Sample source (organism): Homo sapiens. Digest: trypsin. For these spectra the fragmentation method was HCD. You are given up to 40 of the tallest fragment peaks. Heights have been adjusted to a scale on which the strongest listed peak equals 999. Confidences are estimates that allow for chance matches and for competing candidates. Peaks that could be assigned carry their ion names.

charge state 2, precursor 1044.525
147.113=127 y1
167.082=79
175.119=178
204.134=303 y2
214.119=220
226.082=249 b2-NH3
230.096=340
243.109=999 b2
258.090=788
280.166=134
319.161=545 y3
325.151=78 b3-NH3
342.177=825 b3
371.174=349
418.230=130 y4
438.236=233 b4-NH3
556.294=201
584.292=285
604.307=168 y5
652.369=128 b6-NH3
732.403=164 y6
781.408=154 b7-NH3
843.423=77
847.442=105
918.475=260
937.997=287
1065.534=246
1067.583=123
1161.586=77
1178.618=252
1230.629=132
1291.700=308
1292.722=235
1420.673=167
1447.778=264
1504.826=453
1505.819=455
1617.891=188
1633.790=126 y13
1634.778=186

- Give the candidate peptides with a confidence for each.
  NQVLTLEEWQDKWVN[+0.9840]GK - almost certain

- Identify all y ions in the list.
  y1, y2, y3, y4, y5, y6 and y13.